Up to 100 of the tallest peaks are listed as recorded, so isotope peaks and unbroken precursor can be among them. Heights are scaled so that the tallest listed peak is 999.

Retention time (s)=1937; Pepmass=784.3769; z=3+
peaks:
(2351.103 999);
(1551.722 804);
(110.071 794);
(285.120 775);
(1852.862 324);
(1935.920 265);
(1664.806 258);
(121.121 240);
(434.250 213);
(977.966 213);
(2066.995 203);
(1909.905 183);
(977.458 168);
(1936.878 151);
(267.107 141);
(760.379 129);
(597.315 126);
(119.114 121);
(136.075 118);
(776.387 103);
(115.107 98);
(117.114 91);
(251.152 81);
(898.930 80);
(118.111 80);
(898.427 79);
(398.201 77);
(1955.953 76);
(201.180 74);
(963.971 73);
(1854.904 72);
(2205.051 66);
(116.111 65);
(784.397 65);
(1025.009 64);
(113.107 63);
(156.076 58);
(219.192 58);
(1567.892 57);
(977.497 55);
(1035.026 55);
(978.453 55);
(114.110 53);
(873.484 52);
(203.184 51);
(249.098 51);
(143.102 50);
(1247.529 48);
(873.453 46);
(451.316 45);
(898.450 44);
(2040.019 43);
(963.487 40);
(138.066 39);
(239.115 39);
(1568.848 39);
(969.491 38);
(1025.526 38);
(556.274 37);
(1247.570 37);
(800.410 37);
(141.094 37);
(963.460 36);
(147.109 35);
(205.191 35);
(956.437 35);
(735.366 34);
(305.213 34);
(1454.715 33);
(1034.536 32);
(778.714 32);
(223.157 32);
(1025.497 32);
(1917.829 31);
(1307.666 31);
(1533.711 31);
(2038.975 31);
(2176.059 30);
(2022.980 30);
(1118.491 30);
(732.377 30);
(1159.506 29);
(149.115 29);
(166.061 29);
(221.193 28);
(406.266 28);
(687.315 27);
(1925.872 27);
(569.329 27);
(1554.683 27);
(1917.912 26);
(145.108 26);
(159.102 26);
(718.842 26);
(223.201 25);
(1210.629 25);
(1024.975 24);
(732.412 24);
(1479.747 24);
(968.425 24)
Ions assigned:
285.120: y2 +HE
398.201: y3 +L
556.274: y5 +GT
687.315: y6 +M
800.410: y7 +I
1159.506: y10 +DED
1917.829: y15
434.250: b1 +[+304.2054]-E
597.315: b2 +Y
760.379: b3 +Y
873.453: b4 +L
1307.666: b7 +YRD
718.842: b8++ +E
1551.722: b9 +D
1664.806: b10 +I
898.427: b11++ +M
1852.862: b12 +G
977.458: b13++ +T
2066.995: b14 +L
267.107: y2-H2O
1533.711: b9-H2O
1935.920: b13-H2O
1936.878: b13-NH3
1025.009: b14-H2O++
1025.497: b14-NH3++
406.266: a1
569.329: a2
732.377: a3
778.714: precursor-NH3+++
2351.103: precursor
251.152: internal LH
110.071: imm H
136.075: imm Y
305.213: cleaved tag
113.107: reporter ion
114.110: reporter ion
115.107: reporter ion
116.111: reporter ion
117.114: reporter ion
118.111: reporter ion
119.114: reporter ion
121.121: reporter ion
898.930: b11++ M+1
977.966: b13++ M+1
Suggested sequence: [+304.2054]-EYYLYRDEDIMGTLHE, confident, 99%
PTMs: an iTRAQ 8-plex tag on the N-terminus
Theoretical neutral mass: 2350.1094 Da
Precursor error: -0.2 ppm
Share of listed intensity explained: 75%
Bond coverage: 13 of 15
Protein: Protein groES (Ahy_A02g007804, A0A445EDG5)
Residues: 82-97
Taxon: Arachis hypogaea
Observed mass: 2350.109 Da
Residues the ladder does not order: Y5-R6, H15-E16

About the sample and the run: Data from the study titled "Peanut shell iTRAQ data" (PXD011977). The sample was obtained from Arachis hypogaea. Experimental condition: run type: fraction series; material: shell; extract: high-pH reversed-phase peptide fraction; itraq channels: mixed treatment conditions. The enzyme used for digestion was trypsin. The spectra were recorded on TripleTOF 5600.